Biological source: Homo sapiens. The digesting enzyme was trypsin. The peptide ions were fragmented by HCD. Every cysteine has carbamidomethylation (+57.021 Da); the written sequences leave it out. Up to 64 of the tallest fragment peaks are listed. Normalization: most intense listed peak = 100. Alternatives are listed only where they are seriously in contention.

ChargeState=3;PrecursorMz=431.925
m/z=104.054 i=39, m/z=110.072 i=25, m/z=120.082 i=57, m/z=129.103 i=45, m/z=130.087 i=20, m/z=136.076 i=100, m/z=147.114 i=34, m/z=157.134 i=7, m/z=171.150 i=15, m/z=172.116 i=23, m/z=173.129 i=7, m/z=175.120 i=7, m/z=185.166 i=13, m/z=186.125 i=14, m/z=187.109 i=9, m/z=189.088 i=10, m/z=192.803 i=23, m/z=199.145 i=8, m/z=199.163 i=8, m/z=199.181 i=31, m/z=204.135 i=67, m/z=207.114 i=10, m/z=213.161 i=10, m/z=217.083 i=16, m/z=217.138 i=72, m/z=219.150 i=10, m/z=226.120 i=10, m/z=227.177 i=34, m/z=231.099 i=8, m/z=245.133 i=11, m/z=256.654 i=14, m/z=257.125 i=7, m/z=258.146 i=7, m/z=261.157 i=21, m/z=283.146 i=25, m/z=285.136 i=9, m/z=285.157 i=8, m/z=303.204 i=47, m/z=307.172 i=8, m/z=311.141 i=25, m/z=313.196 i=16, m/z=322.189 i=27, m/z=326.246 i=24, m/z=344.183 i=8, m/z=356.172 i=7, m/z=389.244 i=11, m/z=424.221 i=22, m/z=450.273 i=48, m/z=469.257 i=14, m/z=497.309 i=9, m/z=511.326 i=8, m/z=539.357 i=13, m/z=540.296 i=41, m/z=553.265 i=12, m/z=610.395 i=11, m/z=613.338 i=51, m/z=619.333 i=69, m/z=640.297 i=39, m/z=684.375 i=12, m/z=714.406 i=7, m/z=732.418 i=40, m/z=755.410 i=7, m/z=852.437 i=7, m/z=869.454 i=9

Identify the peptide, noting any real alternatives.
{"ILVVNAAYFVGK": "high"}

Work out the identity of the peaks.
  120.082 imm(F)
  129.103 y1-H2O
  130.087 y1-NH3
  136.076 imm(Y)
  147.114 y1
  171.150 internal-VV-CO
  185.166 internal-LV-CO
  186.125 y2-H2O
  187.109 y2-NH3
  199.145 internal-VV
  199.181 a2
  204.135 y2
  213.161 internal-LV
  227.177 b2
  257.125 internal-NAA
  283.146 internal-YF-CO
  285.157 internal-VNA
  303.204 y3
  307.172 y5++
  311.141 internal-YF
  326.246 b3
  450.273 y4
  539.357 b5
  610.395 b6
  613.338 y5
  684.375 y6
  755.410 y7
  852.437 y8-NH3
  869.454 y8